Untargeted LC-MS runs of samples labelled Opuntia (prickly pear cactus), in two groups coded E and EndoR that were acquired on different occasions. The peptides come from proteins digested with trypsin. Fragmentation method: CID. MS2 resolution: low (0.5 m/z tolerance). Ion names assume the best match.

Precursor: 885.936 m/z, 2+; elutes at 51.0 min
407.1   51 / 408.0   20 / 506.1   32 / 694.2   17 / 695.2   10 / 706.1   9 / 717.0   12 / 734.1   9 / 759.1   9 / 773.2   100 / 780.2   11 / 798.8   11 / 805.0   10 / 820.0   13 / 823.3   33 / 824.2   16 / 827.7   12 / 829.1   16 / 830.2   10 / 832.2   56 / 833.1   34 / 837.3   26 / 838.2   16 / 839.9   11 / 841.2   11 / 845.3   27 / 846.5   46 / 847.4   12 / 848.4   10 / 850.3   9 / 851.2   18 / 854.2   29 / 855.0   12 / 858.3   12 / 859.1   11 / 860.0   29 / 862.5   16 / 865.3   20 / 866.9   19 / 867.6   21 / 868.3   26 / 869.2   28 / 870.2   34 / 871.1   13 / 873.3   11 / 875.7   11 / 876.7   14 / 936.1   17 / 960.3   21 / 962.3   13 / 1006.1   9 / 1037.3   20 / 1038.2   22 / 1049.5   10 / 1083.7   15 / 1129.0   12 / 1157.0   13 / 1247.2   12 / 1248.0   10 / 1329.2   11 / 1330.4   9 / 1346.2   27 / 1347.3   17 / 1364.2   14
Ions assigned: {"407.1": "y3", "506.1": "y4", "694.2": "y6", "823.3": "y7", "1037.3": "y9", "798.8": "y14^2", "734.1": "b7", "706.1": "a7", "876.7": "precursor-H2O^2", "695.2": "y6 iso1", "824.2": "y7 iso1"}
Suggested sequence: SSDTETLTIETSVPYK
Probability correct: 65%
Measured neutral mass: 1769.857 Da